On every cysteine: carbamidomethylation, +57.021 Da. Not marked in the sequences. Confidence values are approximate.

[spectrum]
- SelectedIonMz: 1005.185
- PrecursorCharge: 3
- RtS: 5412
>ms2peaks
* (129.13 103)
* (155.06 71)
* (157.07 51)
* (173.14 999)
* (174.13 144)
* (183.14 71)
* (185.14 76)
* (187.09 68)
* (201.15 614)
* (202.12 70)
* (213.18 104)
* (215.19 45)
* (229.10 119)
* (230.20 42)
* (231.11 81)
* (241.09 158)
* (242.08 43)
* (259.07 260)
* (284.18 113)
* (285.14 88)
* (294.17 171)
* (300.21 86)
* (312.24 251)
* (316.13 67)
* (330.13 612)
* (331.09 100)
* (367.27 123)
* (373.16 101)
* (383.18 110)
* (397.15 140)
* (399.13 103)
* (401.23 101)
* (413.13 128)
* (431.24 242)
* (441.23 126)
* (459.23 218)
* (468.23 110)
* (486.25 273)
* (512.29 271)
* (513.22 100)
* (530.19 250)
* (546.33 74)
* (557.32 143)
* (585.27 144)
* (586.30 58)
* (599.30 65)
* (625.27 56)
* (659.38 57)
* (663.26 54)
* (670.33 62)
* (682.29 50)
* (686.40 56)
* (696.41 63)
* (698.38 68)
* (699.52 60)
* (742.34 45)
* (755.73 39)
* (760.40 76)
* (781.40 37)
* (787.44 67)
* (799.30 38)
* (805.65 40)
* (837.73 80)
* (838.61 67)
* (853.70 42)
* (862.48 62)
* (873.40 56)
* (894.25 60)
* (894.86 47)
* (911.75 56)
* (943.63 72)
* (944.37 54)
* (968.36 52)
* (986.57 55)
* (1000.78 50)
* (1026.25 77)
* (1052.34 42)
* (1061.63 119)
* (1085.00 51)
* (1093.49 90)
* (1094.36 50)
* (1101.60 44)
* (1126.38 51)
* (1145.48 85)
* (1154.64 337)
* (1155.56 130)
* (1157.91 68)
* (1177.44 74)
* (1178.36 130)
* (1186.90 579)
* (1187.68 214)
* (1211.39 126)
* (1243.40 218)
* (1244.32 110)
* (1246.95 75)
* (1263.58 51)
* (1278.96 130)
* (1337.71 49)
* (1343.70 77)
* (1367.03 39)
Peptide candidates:
1) TVEEAIGEADIVITATGNKDIITLDHM(+15.99)K, probability 0.99
Modified residues: oxidation on M27
Elemental formula: C129H217N33O47S
Monoisotopic mass: 3012.5325 Da
Explained intensity: 41%
Bond coverage: 15 of 27
From protein: Adenosylhomocysteinase (ahcY, A4ZHR8)
Location: 314-341
Order taken from the database: T1-V2, I6-E8, A9-I11, V12-G17, N18-K19, M27-K28
Fragment assignments: 129.13 [y1-H2O]; 173.14 [a2]; 183.14 [b2-H2O]; 201.15 [b2]; 294.17 [y2]; 312.24 [b3-H2O]; 330.13 [b3]; 413.13 [y3-H2O]; 431.24 [y3]; 441.23 [b4-H2O]; 459.23 [b4]; 512.29 [b5-H2O]; 513.22 [b5-H2O 13C]; 530.19 [b5]; 546.33 [y4]; 659.38 [y5]; 742.34 [y6-H2O]; 760.40 [y6]; 873.40 [y7]; 943.63 [y17²⁺]; 986.57 [y8]; 1093.49 [y20²⁺]; 1101.60 [y9]; 1178.36 [b23²⁺]; 1343.70 [y11]

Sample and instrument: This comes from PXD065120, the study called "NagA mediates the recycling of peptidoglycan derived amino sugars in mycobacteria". Sample: Mycolicibacterium smegmatis. Cells grown in 7H9 to OD600 0.8, lysed by lysozyme, bead-beating and sonication; proteins run briefly on SDS-PAGE, in-gel trypsin digestion; nanoLC on Orbitrap Fusion, HCD, label-free. Conditions of this sample: material: whole cells; medium: Middlebrook 7H9; time: mid-exponential phase (OD600 0.8); genotype: nagA deletion mutant. Proteins were cut into peptides with trypsin. Instrument = Orbitrap Fusion. Fragments were measured at unit resolution, so match them within 0.5 m/z.